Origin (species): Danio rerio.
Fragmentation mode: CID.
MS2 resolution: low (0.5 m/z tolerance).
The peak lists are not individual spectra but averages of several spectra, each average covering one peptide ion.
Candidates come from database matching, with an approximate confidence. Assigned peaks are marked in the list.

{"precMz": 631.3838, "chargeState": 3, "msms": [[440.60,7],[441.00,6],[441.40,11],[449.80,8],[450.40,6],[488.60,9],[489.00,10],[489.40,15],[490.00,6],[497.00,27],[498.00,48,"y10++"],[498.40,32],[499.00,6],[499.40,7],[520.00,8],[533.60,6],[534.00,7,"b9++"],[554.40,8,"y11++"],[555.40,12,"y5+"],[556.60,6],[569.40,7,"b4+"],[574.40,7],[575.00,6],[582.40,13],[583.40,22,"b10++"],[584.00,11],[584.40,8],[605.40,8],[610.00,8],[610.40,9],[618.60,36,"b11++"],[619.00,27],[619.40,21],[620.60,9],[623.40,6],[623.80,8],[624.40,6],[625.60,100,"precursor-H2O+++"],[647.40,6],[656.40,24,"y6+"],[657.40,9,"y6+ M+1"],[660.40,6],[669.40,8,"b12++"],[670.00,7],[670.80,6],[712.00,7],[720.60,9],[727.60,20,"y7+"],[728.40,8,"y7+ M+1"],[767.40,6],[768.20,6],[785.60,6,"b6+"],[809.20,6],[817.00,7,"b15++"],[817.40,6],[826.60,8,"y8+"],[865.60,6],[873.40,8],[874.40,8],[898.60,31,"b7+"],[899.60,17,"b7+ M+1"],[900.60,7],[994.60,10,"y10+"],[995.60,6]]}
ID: RWLLDTLPAVATPVVLK - almost certain, 99%
PTMs: none
Elemental formula: C90H150N22O22
Monoisotopic mass: 1891.1295 Da
Backbone bonds with an ion: 8 of 16